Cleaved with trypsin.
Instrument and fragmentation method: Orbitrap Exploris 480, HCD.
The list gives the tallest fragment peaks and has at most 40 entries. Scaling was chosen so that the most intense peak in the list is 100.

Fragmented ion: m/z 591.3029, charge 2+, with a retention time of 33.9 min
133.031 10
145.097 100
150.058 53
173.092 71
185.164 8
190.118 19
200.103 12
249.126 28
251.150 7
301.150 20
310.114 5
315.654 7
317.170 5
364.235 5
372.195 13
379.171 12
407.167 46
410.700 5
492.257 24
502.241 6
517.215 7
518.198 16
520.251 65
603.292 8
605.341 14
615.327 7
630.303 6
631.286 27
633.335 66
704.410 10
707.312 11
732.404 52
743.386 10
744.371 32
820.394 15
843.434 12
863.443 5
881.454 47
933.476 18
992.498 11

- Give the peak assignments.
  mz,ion
145.097,a2
173.092,b2
633.335,internal PGDHIL
520.251,internal PGDHI
150.058,y1
881.454,y8
407.167,internal PGDH
249.126,y2
301.150,b3
933.476,b9
820.394,b8
200.103,internal AQ
707.312,b7
251.150,internal HI
863.443,y8-H2O
364.235,internal HIL
410.700,b8(2+)
310.114,internal GDH

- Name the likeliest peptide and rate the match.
  TAQPGDHILVM (99%)

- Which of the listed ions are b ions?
  b2, b3, b7, b8 and b9.